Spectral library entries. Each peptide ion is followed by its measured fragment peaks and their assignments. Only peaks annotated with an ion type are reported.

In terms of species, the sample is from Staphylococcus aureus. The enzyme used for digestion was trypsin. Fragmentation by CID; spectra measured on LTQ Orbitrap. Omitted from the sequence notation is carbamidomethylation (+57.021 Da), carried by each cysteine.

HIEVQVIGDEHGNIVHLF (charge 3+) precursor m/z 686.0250
[223.15, 67] a2
[251.15, 154] b2
[362.18, 54] b3-H2O
[416.23, 87] y3
[468.76, 53] y8++
[479.26, 133] b4
[515.30, 56] y4
[524.27, 61] y9-H2O++
[533.28, 62] y9++
[607.32, 70] b5
[619.30, 53] y11++
[629.31, 71] b11++
[706.39, 110] b6
[714.85, 134] b13++
[771.39, 303] b14++
[799.44, 118] y7
[812.42, 71] b15-NH3++
[819.47, 79] b7
[820.92, 999] b15++
[838.94, 66] y15++
[839.44, 76] y15++ isotope
[889.45, 308] b16++
[894.45, 70] y16-H2O++
[894.96, 127] y16-NH3++
[903.46, 533] y16++
[936.50, 71] y8
[991.52, 189] b9
[1120.57, 77] b10
[1237.60, 69] y11
Assignment confidence: 0.99